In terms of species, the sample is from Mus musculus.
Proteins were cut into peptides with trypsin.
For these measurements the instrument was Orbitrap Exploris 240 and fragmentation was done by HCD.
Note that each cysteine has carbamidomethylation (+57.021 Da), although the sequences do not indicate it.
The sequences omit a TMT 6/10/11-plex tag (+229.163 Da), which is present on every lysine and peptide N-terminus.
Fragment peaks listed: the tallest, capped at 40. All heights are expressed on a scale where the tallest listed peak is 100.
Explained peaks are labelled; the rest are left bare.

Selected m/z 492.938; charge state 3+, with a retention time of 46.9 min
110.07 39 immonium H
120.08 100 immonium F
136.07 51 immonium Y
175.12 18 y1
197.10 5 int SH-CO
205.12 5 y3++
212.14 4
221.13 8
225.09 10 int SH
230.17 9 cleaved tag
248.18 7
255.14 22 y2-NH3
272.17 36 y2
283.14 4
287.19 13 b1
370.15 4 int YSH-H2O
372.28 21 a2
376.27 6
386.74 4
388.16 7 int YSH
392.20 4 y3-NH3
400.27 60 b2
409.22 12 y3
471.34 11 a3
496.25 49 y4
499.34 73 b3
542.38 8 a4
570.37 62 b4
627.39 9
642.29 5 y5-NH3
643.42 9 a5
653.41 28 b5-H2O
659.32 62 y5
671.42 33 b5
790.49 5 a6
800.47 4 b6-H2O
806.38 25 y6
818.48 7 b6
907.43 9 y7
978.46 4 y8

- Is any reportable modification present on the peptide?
  Negative.

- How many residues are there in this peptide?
  Its length is 11 residues.

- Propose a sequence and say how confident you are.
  {"GIVATFYSHPR": "confident"}

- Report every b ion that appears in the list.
  b1, b2, b3, b4, b5 and b6.

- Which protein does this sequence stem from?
  Phosphatidylinositol-glycan-specific phospholipase D (Gpld1, O70362), residues 540 to 550.

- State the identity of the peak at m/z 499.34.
  Peak m/z 499.34 -> b3: the first 3 residues (GIV), charge 1+.

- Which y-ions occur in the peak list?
  y1, y2, y3, y4, y5, y6, y7 and y8.